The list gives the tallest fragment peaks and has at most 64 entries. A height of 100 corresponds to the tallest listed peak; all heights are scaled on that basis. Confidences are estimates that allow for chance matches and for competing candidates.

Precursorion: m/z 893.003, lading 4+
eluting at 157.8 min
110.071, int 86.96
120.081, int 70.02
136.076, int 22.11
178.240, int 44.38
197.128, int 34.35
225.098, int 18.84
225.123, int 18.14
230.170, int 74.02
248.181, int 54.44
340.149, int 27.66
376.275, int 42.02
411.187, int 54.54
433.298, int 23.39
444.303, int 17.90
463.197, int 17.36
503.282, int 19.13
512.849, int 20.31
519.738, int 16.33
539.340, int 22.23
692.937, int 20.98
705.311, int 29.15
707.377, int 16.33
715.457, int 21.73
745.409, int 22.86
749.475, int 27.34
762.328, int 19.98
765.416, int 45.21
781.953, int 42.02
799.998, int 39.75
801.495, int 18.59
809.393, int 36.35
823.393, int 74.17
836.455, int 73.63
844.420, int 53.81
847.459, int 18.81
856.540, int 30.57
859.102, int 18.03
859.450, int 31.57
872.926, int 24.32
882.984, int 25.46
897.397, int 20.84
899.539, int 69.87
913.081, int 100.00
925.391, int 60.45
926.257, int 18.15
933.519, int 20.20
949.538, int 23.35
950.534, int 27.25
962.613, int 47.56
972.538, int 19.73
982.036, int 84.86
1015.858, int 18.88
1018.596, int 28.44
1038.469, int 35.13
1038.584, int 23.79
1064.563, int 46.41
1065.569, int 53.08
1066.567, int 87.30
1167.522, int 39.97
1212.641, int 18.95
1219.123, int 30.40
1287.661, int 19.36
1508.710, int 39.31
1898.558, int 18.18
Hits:
1. (tmt)-EC(cam)AN(deam)GYLELLDHVLLTLQK(tmt)PSPELK(tmt) - 95%
PTMs: a TMT 6/10/11-plex tag on the N-terminus, carbamidomethylation on C2, deamidation on N4, a TMT 6/10/11-plex tag on K19 and a TMT 6/10/11-plex tag on K25; Monoisotopic mass: 3567.9831 Da; Share of listed intensity explained: 43%; Backbone bonds with an ion: 15 of 24; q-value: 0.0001; Protein: Talin 1 (TLN1, A0ABI7X3Y4); Protein positions: 2259-2283; Species: Felis catus; Neutral mass: 3567.983 Da; Order taken from the database: E1-N4, L9-D11, Q18-K19, P20-S21, P22-L24
Peak labels:
| m/z | ion |
|---|---|
| 110.07 | immonium H |
| 136.08 | immonium Y |
| 230.17 | tag ion |
| 376.28 | y1 |
| 411.19 | internal PSPE |
| 692.94 | y8^2 |
| 705.31 | b4 |
| 715.46 | y4 |
| 749.48 | y9^2 |
| 762.33 | b5 |
| 800.00 | y10^2 |
| 801.50 | y17^3 |
| 823.39 | b12^2 |
| 856.54 | y11^2 |
| 872.93 | b13^2 |
| 897.40 | a6 |
| 899.54 | y6 |
| 913.08 | y12^2 |
| 925.39 | b6 |
| 962.61 | y13^2 |
| 1038.47 | b7 |
| 1167.52 | b8 |
| 1508.71 | b11 |

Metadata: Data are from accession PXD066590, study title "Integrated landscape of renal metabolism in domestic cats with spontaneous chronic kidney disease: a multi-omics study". Species: Felis catus. Conditions of this sample: material: kidney medulla. Protease used: trypsin. Spectra were acquired on Orbitrap Fusion Lumos.